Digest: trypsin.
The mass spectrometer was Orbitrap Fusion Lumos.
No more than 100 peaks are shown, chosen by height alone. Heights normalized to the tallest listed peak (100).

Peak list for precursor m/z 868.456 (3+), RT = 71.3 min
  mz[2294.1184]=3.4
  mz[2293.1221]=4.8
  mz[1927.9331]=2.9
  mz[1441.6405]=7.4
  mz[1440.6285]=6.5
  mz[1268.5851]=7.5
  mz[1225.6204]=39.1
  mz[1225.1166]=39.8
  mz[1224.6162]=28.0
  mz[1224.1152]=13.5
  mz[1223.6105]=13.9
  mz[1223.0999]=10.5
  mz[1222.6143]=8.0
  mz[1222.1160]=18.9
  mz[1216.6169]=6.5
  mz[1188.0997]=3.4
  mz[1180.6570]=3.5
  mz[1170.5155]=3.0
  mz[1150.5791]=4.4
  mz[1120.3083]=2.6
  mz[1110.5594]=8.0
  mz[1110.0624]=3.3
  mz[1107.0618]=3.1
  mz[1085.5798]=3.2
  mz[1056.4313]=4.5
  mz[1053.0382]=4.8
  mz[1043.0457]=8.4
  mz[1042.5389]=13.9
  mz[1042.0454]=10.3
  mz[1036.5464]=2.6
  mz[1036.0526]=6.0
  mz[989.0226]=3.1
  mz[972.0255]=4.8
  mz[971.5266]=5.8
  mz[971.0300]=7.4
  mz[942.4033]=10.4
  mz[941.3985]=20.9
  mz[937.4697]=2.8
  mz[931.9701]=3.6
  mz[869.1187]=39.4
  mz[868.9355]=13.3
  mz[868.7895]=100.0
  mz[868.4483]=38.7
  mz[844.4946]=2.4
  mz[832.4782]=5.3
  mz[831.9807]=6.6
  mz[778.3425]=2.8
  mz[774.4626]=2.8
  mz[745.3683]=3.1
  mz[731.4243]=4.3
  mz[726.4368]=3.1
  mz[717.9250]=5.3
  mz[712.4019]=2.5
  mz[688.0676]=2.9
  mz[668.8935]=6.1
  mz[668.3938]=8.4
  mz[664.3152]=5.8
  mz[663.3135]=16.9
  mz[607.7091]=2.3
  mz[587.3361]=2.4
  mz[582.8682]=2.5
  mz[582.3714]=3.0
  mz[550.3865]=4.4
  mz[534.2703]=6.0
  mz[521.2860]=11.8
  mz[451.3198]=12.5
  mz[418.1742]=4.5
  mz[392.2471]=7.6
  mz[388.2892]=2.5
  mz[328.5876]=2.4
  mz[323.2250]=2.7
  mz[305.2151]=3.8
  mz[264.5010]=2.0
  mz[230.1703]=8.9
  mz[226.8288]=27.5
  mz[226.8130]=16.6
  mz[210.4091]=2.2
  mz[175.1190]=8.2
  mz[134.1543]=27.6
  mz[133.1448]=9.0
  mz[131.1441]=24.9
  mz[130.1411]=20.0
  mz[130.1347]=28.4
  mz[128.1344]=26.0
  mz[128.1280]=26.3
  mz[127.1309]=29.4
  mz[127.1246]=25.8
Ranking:
- (+304.21)-SEPIK(+304.21)GDVLN(+0.98)YDEVMER, 99%
Modifications: a TMTpro tag on the N-terminus, a TMTpro tag on K5 and deamidation on N10
Theoretical neutral mass: 2602.3446 Da
Cleavages seen: 12 of 16
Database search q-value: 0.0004
Neutral mass: 2602.346 Da
Residues whose order the peaks leave open: P3-I4, G6-D7, V14-E16
Peak annotations:
m/z 127.1309: tag reporter
m/z 130.1347: tag reporter
m/z 134.1543: tag reporter
m/z 128.1280: tag reporter
m/z 128.1344: tag reporter
m/z 127.1246: tag reporter
m/z 131.1441: tag reporter
m/z 941.3985: y7
m/z 130.1411: tag reporter
m/z 663.3135: y5
m/z 1042.5389: y15++ isotope
m/z 521.2860: b2
m/z 942.4033: y7 isotope
m/z 1042.0454: y15++
m/z 133.1448: tag reporter
m/z 668.3938: b7++
m/z 1043.0457: y15++ 2nd isotope
m/z 175.1190: y1
m/z 392.2471: b1
m/z 1268.5851: y10
m/z 1441.6405: y12 isotope
m/z 971.0300: b12++
m/z 831.9807: b10++
m/z 1440.6285: y12
m/z 668.8935: b7++ isotope
m/z 534.2703: y4
m/z 664.3152: y5 isotope
m/z 971.5266: b12++ isotope
m/z 717.9250: b8++
m/z 832.4782: b10++ isotope
m/z 972.0255: b12++ 2nd isotope
m/z 1056.4313: y8
m/z 418.1742: y3-NH3
m/z 731.4243: b4
m/z 305.2151: cleaved tag
m/z 582.3714: b5++
m/z 774.4626: b9++
m/z 778.3425: y6
m/z 582.8682: b5++ isotope